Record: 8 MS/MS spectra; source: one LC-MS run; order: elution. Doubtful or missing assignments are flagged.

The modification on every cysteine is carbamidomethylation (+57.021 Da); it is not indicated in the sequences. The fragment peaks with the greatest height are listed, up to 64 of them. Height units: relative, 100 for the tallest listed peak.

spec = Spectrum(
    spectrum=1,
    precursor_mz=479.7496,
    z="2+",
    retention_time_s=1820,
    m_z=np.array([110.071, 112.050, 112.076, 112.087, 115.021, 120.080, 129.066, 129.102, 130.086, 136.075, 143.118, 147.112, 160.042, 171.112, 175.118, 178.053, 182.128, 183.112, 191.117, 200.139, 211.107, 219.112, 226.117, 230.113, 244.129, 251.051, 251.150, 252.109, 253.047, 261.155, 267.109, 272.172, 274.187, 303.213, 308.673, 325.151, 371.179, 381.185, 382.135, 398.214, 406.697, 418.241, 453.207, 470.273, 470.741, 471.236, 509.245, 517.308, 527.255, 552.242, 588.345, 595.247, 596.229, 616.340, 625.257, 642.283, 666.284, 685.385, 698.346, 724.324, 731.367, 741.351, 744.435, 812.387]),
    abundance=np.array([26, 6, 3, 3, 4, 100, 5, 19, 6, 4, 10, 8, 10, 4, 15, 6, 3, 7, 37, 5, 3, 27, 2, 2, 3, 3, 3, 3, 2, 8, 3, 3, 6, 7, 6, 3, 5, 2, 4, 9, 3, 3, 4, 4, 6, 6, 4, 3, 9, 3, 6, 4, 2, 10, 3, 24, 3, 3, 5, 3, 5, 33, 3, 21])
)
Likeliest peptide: QVDPTDKR, favoured, 80%
Peak annotations: R-NH3 immonium 112.087, y1 175.118, a2 200.139, b2-NH3 211.107, y2 303.213, y5++ 308.673, b3-H2O 325.151, y3 418.241, p-H2O++ 470.741, p-NH3++ 471.236, y5 616.340, y6 731.367

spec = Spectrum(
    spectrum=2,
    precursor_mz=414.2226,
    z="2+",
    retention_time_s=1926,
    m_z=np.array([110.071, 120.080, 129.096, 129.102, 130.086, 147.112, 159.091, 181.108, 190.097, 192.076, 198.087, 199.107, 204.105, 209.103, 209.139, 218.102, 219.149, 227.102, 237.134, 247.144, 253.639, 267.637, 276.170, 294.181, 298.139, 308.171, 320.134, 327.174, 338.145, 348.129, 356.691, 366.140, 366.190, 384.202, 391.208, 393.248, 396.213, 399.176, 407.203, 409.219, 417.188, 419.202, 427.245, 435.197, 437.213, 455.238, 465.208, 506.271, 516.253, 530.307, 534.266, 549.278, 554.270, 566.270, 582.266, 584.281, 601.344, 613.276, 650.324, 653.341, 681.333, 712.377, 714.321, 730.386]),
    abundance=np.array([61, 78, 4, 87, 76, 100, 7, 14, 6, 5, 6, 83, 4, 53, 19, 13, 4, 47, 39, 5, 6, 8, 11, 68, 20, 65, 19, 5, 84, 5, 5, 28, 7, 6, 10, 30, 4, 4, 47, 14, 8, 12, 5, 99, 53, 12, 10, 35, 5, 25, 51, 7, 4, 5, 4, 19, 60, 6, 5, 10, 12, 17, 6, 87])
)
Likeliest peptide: PEAHVFK, secure, 99%
Precursor mass error: -3.7 ppm | Cleavage: one end was not made by the enzyme | Order not shown by the fragments: none
Peak annotations: H immonium 110.071, F immonium 120.080, y1-H2O 129.102, y1-NH3 130.086, y1 147.112, internal-AH-CO 181.108, a2 199.107, internal-AH 209.103, internal-HV-CO 209.139, b4++ 218.102, internal-VF-CO 219.149, b2 227.102, internal-HV 237.134, internal-VF 247.144, b5++ 267.637, y2-H2O 276.170, y2 294.181, b3 298.139, internal-AHV 308.171, internal-EAH-H2O 320.134, internal-EAH 338.145, y6-H2O++ 356.691, internal-HVF 384.202, y3 393.248, a4 407.203, b4-H2O 417.188, b4 435.197, internal-EAHV 437.213, internal-AHVF 455.238, a5 506.271, b5-H2O 516.253, y4 530.307, b5 534.266, y5 601.344, a6 653.341, b6 681.333, y6-H2O 712.377, y6 730.386

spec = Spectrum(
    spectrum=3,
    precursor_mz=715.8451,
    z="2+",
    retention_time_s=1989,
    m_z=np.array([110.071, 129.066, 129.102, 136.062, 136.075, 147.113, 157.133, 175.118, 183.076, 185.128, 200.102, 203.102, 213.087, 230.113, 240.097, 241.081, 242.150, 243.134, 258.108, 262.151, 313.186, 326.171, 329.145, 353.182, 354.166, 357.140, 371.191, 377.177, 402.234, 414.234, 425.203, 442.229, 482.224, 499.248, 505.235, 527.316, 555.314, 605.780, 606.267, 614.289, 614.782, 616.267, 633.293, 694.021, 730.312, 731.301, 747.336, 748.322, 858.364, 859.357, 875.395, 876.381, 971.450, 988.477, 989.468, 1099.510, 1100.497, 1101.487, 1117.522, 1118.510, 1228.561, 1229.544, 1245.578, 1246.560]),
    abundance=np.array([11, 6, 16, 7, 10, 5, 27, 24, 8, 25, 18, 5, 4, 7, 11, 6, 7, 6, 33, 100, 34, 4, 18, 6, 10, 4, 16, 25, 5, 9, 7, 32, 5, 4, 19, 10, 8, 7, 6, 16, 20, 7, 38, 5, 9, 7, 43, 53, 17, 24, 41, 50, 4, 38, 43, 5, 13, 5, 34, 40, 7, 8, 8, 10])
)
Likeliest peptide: LAQELQN(deam)QQDSR, probable, 85% or LAQELQ(deam)NQQDSR, outside chance, 15%
These differ only in where the modification sits.
Precursor mass error: -2.9 ppm | Order not shown by the fragments: L1-A2
Peak annotations (top candidate): a2 157.133, y1 175.118, b2 185.128, internal-AQ 200.102, internal-QE-CO 230.113, internal-QE-H2O 240.097, internal-LQ 242.150, internal-EL 243.134, internal-QE 258.108, y2 262.151, b3 313.186, internal-AQE 329.145, internal-QEL-H2O 353.182, internal-QEL 371.191, y3 377.177, a4 414.234, b4-NH3 425.203, b4 442.229, internal-QELQ 499.248, y4 505.235, a5 527.316, b5 555.314, y10-H2O++ 614.782, y5-NH3 616.267, y5 633.293, y6-H2O 730.312, y6-NH3 731.301, y6 748.322, y7-H2O 858.364, y7-NH3 859.357, y7 876.381, y8-H2O 971.450, y8 989.468, y9-H2O 1100.497, y9-NH3 1101.487, y9 1118.510, y10-H2O 1228.561, y10-NH3 1229.544, y10 1246.560

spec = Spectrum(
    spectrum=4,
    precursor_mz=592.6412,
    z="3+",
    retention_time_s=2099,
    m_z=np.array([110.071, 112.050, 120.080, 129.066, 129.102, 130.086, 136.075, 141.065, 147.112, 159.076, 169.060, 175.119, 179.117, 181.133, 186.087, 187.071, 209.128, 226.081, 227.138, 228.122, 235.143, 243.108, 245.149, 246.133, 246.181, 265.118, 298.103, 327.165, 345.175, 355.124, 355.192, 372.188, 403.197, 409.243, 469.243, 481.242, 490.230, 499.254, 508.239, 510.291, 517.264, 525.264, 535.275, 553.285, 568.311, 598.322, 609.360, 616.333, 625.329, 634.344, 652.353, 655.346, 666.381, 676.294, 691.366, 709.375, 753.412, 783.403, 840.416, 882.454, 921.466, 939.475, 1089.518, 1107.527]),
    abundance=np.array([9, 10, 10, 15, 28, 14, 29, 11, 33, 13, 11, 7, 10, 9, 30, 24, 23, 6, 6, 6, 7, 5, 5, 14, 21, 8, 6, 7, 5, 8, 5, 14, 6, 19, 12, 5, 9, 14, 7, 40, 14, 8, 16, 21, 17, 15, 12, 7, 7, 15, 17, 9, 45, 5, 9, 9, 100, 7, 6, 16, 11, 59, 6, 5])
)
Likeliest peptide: K(hex)VYVGQGESGVTYVK, probable, 85%
Precursor mass error: +1.6 ppm | Order not shown by the fragments: K1-Y3
Peak annotations: y1-H2O 129.102, y1-NH3 130.086, Y immonium 136.075, y1 147.112, internal-GE-CO 159.076, internal-GE-H2O 169.060, internal-GQ 186.087, internal-GE 187.071, internal-GQG 243.108, y2 246.181, internal-TY 265.118, internal-SGVT 345.175, b5++ 355.192, y3 409.243, y4 510.291, y10-H2O++ 525.264, b3-H2O 535.275, b3 553.285, y5 609.360, b4-H2O 634.344, b4 652.353, y6 666.381, b5-H2O 691.366, b5 709.375, y7 753.412, y8 882.454, y9-H2O 921.466, y9 939.475, y11-NH3 1107.527

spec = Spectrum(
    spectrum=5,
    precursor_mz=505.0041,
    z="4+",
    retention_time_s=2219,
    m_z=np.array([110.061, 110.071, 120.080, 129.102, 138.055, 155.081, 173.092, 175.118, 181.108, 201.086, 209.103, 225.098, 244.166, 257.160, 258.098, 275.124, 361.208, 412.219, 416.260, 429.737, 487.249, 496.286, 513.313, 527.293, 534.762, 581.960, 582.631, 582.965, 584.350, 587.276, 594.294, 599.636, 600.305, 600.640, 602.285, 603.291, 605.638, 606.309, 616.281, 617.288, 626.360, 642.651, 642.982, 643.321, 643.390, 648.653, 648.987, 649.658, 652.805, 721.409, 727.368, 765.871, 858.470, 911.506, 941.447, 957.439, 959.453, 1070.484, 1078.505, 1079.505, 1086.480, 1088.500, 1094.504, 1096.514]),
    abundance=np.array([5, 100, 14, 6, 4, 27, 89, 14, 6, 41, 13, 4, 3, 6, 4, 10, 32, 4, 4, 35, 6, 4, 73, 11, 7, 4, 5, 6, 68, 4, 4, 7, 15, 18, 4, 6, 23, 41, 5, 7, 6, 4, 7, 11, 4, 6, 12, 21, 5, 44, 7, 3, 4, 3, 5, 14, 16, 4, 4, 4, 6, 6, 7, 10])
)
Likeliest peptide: AEAGRIEVW(diox)DHHAPQLR, probable, 85%
Precursor mass error: -2.6 ppm | Order not shown by the fragments: A1-E2, G4-E7, V8-W9, Q15-L16
Peak annotations: H immonium 110.071, a2 173.092, y1 175.118, internal-HA-CO 181.108, b2 201.086, internal-HA 209.103, y4++ 257.160, internal-HH 275.124, y6++ 361.208, y3 416.260, y7++ 429.737, y8++ 487.249, y4-NH3 496.286, y4 513.313, y14+++ 582.631, y14+++ isotope 582.965, y5 584.350, y9-H2O++ 587.276, y15+++ 606.309, y6 721.409, b7 727.368, y7 858.470

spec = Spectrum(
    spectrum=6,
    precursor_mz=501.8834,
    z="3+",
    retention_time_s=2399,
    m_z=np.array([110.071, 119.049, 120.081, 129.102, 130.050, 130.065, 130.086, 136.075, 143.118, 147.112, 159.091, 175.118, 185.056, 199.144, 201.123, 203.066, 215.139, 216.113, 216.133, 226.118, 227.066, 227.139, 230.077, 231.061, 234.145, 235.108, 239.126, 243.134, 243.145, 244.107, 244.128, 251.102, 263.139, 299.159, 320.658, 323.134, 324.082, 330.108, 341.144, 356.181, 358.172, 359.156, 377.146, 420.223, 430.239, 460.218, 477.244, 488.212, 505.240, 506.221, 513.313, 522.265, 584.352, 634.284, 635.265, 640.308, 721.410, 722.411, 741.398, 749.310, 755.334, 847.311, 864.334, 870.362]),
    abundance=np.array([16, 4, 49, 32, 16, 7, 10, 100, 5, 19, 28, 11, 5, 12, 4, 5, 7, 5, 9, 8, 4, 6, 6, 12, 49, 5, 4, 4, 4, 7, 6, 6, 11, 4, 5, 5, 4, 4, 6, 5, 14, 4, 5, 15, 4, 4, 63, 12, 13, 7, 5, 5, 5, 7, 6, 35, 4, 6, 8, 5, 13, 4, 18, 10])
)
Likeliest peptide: KNDFEN(deam)DYGWSK, secure, 98%
Precursor mass error: -2.0 ppm | Order not shown by the fragments: K1-N2
Peak annotations: F immonium 120.081, y1-H2O 129.102, y1-NH3 130.086, Y immonium 136.075, y1 147.112, W immonium 159.091, internal-N(deam)D-CO 203.066, internal-GW-CO 216.113, y2-H2O 216.133, b2-NH3 226.118, internal-ND 230.077, internal-N(deam)D 231.061, y2 234.145, y4++ 239.126, b2 243.145, internal-GW 244.107, y5++ 320.658, b3-NH3 341.144, b3 358.172, internal-NDF 377.146, y3 420.223, y4-NH3 460.218, y4 477.244, b4-NH3 488.212, b4 505.240, b5 634.284, y5 640.308, b6 749.310, y6 755.334, b7-NH3 847.311, b7 864.334, y7 870.362

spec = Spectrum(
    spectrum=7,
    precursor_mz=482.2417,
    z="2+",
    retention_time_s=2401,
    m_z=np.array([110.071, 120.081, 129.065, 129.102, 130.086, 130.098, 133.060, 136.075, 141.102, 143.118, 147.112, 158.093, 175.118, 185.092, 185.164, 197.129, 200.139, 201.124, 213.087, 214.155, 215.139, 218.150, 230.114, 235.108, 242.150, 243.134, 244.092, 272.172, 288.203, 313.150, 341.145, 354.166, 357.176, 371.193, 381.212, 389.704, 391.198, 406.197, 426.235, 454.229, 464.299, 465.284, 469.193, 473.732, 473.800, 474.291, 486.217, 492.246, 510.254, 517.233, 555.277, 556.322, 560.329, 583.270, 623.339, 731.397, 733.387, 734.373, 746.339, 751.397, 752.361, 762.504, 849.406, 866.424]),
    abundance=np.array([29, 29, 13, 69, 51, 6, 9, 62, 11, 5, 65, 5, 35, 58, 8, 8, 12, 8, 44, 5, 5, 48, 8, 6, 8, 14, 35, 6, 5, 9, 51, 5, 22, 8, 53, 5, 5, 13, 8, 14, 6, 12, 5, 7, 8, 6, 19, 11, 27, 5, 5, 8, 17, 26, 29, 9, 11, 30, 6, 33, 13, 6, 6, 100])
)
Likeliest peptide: PDQLEYAK, secure, 99%
Precursor mass error: -2.1 ppm | Cleavage: one end was not made by the enzyme | Order not shown by the fragments: none
Peak annotations: y1-H2O 129.102, y1-NH3 130.086, Y immonium 136.075, y1 147.112, a2 185.092, y2-H2O 200.139, y2-NH3 201.124, b2 213.087, internal-QL-CO 214.155, internal-LE-CO 215.139, y2 218.150, internal-YA 235.108, internal-QL 242.150, internal-LE 243.134, internal-DQ 244.092, a3 313.150, b3 341.145, internal-DQL 357.176, internal-QLE 371.193, y3 381.212, internal-LEY 406.197, a4 426.235, b4 454.229, p-NH3++ 473.732, internal-DQLE 486.217, y4-H2O 492.246, y4 510.254, a5 555.277, b5 583.270, y5 623.339, y6-H2O 733.387, y6-NH3 734.373, b6 746.339, y6 751.397, y7 866.424

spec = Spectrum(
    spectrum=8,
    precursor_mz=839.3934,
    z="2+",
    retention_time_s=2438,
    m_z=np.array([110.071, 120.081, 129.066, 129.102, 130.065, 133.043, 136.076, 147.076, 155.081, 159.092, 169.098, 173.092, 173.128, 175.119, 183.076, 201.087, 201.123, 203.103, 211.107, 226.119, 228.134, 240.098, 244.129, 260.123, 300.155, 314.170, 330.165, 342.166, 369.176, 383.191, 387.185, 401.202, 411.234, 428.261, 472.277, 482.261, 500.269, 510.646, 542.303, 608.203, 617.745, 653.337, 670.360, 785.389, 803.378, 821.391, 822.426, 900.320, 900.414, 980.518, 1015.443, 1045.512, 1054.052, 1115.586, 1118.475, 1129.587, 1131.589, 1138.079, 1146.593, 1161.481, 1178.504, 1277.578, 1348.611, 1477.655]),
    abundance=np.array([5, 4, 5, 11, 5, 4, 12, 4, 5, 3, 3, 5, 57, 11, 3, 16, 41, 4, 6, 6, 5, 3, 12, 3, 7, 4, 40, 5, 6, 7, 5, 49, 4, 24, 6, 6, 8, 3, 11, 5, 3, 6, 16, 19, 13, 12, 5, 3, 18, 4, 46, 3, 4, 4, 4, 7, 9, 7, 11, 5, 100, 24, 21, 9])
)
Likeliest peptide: SIEAVYDDDQNPK(fo)R, probable, 90%
Precursor mass error: +4.8 ppm | Order not shown by the fragments: S1-I2, P12-K13
Peak annotations: Y immonium 136.076, internal-EA-CO 173.092, a2 173.128, y1 175.119, internal-EA-H2O 183.076, internal-EA 201.087, b2 201.123, internal-EAV 300.155, internal-IEA 314.170, b3 330.165, b4-H2O 383.191, b4 401.202, y3-NH3 411.234, y3 428.261, a5 472.277, b5-H2O 482.261, b5 500.269, y4 542.303, y5-NH3 653.337, y5 670.360, y6 785.389, y7 900.414, y8 1015.443, y9-NH3 1161.481, y9 1178.504, y10 1277.578, y11 1348.611, y12 1477.655

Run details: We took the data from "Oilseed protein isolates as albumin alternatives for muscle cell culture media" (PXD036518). The study tests bulk oilseed protein isolates from rapeseed, cottonseed and soybean as cheap replacements for recombinant albumin in serum-free media for bovine muscle stem cells. The isolates were characterized by shotgun proteomics to relate their protein composition to their function in culture. The digesting enzyme was trypsin. Instrument used: Orbitrap Exploris 480. Fragmentation used: HCD.